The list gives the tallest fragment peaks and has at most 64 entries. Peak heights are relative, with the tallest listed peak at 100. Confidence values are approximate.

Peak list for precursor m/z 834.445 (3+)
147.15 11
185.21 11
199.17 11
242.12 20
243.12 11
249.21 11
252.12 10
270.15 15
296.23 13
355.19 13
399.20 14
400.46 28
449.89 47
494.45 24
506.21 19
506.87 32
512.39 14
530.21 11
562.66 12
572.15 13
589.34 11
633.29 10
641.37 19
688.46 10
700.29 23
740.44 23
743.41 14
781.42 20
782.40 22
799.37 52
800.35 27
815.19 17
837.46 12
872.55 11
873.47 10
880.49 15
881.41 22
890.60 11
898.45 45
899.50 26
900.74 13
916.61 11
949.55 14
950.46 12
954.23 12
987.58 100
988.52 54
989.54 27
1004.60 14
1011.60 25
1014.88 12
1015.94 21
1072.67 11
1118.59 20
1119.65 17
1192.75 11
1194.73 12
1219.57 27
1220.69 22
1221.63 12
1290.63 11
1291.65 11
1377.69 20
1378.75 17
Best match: [Acetyl]-LNSNTQVVLLSATMPSDVLEVTK (prob. 0.60)
Matched peaks: y1 = 147.15 | a2 = 242.12 | b2-H2O = 252.12 | b2 = 270.15 | b8^2+ = 449.89 | y9^2+ = 494.45 | y5 = 589.34 | y6 = 688.46 | b6 = 700.29 | b7-H2O = 781.42 | b7-NH3 = 782.40 | b7 = 799.37 | b7 isotope = 800.35 | b8-H2O = 880.49 | b8-NH3 = 881.41 | y8 = 890.60 | b8 = 898.45 | b8 isotope = 899.50 | y9 = 987.58 | y9 isotope = 988.52 | b19-H2O^2+ = 1004.60 | b9 = 1011.60 | y19^2+ = 1015.94 | y10 = 1118.59 | y10 isotope = 1119.65 | y11 = 1219.57 | y11 isotope = 1220.69 | y12 = 1290.63 | y12 isotope = 1291.65 | y13 = 1377.69 | y13 isotope = 1378.75

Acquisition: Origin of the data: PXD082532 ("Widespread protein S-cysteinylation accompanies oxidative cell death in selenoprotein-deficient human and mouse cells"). The study's record names Homo sapiens and Mus musculus. In situ TCA precipitation, lysis with NEM thiol blocking, acetone re-precipitation, in-gel trypsin digestion; C18 nanoLC 130-min gradient, Orbitrap Fusion Lumos with FAIMS (-40/-55/-70 V), DDA with HCD and ion-trap MS2. Recorded for this sample: extract: in-gel tryptic digest. Protease: trypsin. Spectra were acquired by HCD fragmentation; the instrument was Orbitrap Fusion Lumos. Expect fragment mass errors of up to 0.5 m/z.